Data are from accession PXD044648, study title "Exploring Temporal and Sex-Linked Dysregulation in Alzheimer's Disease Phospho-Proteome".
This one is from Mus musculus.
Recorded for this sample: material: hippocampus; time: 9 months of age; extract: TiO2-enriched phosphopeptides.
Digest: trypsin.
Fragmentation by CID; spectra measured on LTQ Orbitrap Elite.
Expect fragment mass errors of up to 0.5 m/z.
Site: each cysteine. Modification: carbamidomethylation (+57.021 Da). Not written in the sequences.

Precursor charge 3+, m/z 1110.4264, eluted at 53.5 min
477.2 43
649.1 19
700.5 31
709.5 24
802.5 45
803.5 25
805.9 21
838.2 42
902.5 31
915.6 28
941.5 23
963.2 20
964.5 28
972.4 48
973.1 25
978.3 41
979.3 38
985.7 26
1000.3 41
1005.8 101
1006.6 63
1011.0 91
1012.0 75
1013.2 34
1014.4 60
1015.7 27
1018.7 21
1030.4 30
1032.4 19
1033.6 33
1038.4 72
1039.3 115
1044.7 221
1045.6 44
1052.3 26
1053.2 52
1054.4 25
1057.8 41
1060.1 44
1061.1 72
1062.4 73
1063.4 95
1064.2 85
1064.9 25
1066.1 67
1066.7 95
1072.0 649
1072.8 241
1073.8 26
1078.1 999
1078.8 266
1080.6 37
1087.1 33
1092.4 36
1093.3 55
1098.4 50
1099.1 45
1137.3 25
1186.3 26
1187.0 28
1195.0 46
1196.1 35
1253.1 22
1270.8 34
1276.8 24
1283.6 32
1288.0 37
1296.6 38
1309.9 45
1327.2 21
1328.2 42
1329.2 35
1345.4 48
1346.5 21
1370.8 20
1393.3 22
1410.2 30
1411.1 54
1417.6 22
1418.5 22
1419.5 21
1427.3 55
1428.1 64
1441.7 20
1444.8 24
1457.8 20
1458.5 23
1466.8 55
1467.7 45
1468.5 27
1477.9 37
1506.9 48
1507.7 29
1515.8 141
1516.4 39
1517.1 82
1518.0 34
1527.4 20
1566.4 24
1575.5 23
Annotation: y4+ 477.2, b9+ 941.5, y27+++ 1011.0, y9+ 1030.4, y28+++ 1044.7, precursor-H3PO4+++ 1078.1, y12+ 1417.6, y27++ 1515.8, y28-H3PO4++ 1517.1
Putative peptide: TPTPLMANDSTETS(ph)EAGEEEEDHEGDSENK (confidence 0.45); alternatively TPTPLMANDS(ph)TETSEAGEEEEDHEGDSENK (confidence 0.30); alternatively TPTPLMANDST(ph)ETSEAGEEEEDHEGDSENK (confidence 0.15); alternatively TPTPLMANDSTET(ph)SEAGEEEEDHEGDSENK (confidence 0.10)
These differ only in where the modification sits.
Observed mass: 3328.257 Da